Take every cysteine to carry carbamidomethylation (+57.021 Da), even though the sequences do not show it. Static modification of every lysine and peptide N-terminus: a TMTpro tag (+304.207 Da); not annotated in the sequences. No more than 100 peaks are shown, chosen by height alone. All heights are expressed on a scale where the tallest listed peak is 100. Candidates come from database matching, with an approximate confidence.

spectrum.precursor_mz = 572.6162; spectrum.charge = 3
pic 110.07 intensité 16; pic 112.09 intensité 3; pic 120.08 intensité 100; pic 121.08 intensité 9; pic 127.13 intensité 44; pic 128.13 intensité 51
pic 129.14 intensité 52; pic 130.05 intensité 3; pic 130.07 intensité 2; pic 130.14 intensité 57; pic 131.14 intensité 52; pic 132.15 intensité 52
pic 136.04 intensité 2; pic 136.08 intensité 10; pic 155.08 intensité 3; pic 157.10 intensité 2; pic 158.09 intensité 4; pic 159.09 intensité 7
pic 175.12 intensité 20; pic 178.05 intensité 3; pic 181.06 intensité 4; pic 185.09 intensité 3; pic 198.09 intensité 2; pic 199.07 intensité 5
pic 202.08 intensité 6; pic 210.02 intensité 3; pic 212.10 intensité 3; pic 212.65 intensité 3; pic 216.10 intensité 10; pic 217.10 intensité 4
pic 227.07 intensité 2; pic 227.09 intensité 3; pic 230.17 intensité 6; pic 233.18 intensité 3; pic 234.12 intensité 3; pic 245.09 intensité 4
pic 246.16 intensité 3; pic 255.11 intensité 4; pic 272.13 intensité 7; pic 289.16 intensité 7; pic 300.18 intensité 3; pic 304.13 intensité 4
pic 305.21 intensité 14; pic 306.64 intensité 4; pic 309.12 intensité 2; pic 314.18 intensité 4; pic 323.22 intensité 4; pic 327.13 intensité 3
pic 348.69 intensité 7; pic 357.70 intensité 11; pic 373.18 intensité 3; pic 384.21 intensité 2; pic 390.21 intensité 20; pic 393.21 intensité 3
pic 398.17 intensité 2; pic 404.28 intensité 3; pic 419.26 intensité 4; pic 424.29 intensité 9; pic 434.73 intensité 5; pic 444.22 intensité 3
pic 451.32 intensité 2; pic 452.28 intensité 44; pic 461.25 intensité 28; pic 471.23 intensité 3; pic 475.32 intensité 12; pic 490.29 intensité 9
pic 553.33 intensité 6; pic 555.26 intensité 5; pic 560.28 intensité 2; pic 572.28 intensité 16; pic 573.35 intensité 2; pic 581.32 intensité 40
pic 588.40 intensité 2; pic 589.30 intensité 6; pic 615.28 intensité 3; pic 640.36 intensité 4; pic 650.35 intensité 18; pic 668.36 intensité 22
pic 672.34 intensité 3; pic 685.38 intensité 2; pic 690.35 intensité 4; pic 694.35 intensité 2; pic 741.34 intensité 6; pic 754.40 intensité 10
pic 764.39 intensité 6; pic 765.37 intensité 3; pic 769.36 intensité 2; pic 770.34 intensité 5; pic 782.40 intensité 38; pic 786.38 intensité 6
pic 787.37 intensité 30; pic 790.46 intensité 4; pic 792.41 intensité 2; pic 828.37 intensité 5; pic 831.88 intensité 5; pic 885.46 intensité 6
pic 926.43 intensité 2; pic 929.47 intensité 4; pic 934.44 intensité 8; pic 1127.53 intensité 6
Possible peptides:
1. FESNFN[Ammonia-loss]TQATNR - 90%
Mods: ammonia loss on N6
Molecular formula: C68[13C]7H111N19[15N]2O25
Bond coverage: 11 of 11
Precursor neutral mass: 1714.827 Da
Ions assigned: imm(R-NH3) = 112.09; imm(F) = 120.08; imm(F) iso1 = 121.08; reporter = 127.13; reporter = 128.13; reporter = 129.14; reporter = 130.14; reporter = 131.14; reporter = 132.15; y1-NH3 = 158.09; y1 = 175.12; int. N[Ammonia-loss]T-H2O = 181.06; int. TN-H2O = 198.09; int. N[Ammonia-loss]T = 199.07; int. SN = 202.08; int. TN = 216.10; int. FN[Ammonia-loss]-CO = 217.10; int. FN[Ammonia-loss] = 245.09; y2-NH3 = 272.13; y2 = 289.16; tag ion = 305.21; int. N[Ammonia-loss]TQ-H2O = 309.12; int. N[Ammonia-loss]TQ = 327.13; y3-NH3 = 373.18; y3 = 390.21; int. N[Ammonia-loss]TQA = 398.17; a1 = 424.29; y4-NH3 = 444.22; b1 = 452.28; y4 = 461.25; a2 = 553.33; b2 = 581.32; y5 = 589.30; a3 = 640.36; b3-H2O = 650.35; b3 = 668.36; y6-H2O = 672.34; y6 = 690.35; a4 = 754.40; b4-H2O = 764.39; b4-NH3 = 765.37; y7-H2O = 769.36; y7-NH3 = 770.34; b4 = 782.40; y7 = 787.37; b5 = 929.47; y8 = 934.44; b7 = 1127.53

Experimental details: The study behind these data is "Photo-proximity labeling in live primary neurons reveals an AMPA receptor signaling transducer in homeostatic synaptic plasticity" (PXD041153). Sample from Rattus norvegicus. Recorded for this sample: material: primary neurons. For digestion, trypsin was used. Data were collected on Orbitrap Exploris 480. The peak lists were processed by MaxQuant, which moves fragments of known charge to their 1+ m/z.